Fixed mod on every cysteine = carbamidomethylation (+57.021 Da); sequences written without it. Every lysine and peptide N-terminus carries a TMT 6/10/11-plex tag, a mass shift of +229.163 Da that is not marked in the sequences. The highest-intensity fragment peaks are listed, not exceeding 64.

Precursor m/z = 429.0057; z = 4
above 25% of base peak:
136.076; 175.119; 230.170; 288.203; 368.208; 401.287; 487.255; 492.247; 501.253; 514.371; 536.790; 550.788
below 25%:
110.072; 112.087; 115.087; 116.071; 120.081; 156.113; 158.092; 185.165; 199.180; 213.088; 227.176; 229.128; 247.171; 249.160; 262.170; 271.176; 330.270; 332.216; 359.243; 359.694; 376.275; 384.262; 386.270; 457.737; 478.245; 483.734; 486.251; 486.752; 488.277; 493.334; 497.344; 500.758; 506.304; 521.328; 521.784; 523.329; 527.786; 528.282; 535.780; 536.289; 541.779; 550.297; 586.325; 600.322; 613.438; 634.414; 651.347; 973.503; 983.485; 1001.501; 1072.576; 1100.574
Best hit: RHP(+15.99)DYSVVLLLR (prob. 0.25)
Neutral mass: 1711.994 Da
Fragment matches: 110.072: immonium H; 112.087: immonium R-NH3; 136.076: immonium Y; 158.092: y1-NH3; 175.119: y1; 199.180: internal-LL-CO; 227.176: internal-LL; 230.170: whole tag; 262.170: b2(2+); 271.176: y2-NH3; 288.203: y2; 384.262: y3-NH3; 386.270: b1; 401.287: y3; 457.737: b5(2+); 492.247: b6-H2O(2+); 497.344: y4-NH3; 501.253: b6(2+); 506.304: b2-NH3; 514.371: y4; 523.329: b2; 541.779: b7-H2O(2+); 550.788: b7(2+); 600.322: b8(2+); 613.438: y5; 973.503: a6; 983.485: b6-H2O; 1001.501: b6; 1072.576: a7; 1100.574: b7

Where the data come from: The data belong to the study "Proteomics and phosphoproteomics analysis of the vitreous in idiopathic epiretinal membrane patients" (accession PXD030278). The sample was sourced from Homo sapiens. The digest was prepared with trypsin. These are HCD spectra acquired on Orbitrap Exploris 480.